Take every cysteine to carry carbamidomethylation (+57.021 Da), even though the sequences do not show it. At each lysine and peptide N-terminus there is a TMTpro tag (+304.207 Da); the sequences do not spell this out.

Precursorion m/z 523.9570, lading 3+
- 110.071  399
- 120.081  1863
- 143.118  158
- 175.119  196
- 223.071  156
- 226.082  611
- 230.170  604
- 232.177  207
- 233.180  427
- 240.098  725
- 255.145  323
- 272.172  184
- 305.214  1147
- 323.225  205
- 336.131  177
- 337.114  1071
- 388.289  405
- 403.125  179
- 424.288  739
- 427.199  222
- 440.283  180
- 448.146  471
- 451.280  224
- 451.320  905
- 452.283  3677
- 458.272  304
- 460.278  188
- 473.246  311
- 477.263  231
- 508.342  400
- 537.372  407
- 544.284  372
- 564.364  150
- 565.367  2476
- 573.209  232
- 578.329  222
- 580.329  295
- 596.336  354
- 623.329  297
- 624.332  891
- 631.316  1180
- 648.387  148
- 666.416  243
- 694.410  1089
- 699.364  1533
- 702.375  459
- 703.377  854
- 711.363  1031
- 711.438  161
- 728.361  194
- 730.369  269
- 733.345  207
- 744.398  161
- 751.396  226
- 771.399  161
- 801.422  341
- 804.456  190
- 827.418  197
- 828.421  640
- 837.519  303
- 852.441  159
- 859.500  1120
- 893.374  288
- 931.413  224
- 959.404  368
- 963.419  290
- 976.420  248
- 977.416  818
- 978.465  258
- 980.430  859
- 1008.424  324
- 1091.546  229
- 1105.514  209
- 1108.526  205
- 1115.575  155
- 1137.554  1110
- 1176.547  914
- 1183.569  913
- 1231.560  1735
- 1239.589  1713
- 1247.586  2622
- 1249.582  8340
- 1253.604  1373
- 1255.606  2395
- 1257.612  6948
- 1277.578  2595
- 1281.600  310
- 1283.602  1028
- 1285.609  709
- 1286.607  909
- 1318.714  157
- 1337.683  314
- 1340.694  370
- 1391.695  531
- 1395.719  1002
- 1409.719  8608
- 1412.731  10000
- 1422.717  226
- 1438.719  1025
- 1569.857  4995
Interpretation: unassigned

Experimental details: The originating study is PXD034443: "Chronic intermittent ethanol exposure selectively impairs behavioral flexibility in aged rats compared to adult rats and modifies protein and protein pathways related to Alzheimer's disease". Material from Rattus norvegicus was analysed. Experimental condition: material: hippocampus; time: aged (70 weeks old at start); tmt mix: ethanol gavage and water gavage rats; fraction: 9. Protease for the digest: trypsin. Acquisition instrument: Q Exactive HF.